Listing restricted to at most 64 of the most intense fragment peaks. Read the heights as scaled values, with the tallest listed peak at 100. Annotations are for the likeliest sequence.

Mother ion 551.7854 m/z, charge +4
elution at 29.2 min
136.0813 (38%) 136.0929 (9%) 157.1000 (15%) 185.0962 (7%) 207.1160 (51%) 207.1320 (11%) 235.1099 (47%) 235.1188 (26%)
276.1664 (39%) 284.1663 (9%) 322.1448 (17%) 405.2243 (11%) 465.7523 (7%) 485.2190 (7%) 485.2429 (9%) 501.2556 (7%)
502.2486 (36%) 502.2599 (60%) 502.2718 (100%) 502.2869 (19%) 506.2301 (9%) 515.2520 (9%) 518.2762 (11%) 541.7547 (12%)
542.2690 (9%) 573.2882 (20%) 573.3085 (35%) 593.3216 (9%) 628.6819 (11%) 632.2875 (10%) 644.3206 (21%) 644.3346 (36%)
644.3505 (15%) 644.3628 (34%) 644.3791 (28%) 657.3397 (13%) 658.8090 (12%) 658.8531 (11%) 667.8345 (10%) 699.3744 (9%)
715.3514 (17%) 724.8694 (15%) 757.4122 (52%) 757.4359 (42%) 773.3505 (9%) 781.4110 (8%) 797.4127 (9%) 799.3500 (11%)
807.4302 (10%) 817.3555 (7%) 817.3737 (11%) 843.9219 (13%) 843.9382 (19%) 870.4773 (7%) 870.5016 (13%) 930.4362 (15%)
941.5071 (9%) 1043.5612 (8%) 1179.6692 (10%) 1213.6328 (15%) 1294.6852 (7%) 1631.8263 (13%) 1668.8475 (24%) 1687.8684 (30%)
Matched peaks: y2 +TR (276.1664) | y3 +E (405.2243) | y4 +P (502.2599) | y5 +A (573.3085) | y6 +A (644.3346) | y7 +L (757.4122) | y8 +I (870.5016) | y9 +A (941.5071) | y11 +HT (1179.6692) | y12 +D (1294.6852) | y16++ (843.9382) | y19+++ +SPV (657.3397) | b2 +YA (235.1099) | b3 +S (322.1448) | b5 +PV (518.2762) | b12++ (632.2875) | b13++ +A (667.8345) | b16 +ILA (1631.8263) | y4-NH3 (485.2429) | y16-H2O (1668.8475) | b13-H2O++ (658.8090) | b14-H2O++ (715.3514) | b16-H2O++ (807.4302) | a1 (136.0813) | a2 (207.1160) | SP-CO internal (157.1000) | SP internal (185.0962) | SPV internal (284.1663)
Ranking:
  YASPVPSHADHTAILAAPETR [firm, 99%]
PTMs: none
Monoisotopic mass: 2203.1022 Da
Cleavages seen: 13 of 20
Precursor neutral mass: 2203.112 Da
Stretches of unproven order: Y1-A2, P4-V5, P6-A9, H11-T12, T20-R21

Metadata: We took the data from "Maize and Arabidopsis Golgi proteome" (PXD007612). The study covers Arabidopsis thaliana and Zea mays. Proteins were subjected to digestion with trypsin. Instrument: TripleTOF 5600.